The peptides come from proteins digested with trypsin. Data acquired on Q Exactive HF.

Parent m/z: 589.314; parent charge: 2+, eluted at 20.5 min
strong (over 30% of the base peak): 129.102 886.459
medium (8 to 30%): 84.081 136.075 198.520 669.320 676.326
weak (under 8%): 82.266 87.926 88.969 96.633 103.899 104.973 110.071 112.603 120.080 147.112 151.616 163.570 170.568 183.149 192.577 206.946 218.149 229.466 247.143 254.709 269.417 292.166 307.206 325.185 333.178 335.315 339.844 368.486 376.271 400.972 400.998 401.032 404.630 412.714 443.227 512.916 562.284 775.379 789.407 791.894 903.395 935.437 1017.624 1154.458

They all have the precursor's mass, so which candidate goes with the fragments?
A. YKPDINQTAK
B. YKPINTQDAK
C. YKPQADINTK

The answer is B. b and y ions matched to peaks: 5 for A, 8 for B and 4 for C.

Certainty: 99%
Identified fragments:
- imm. K-NH3, 84.08
- y1-H2O, 129.10
- imm. Y, 136.08
- y1, 147.11
- y2, 218.15
- b2, 292.17
- internal-PIN, 325.19
- y3, 333.18
- y4-H2O, 443.23
- y5, 562.28
- internal-PINTQD, 669.32
- y6, 676.33
- y7, 789.41
- y8, 886.46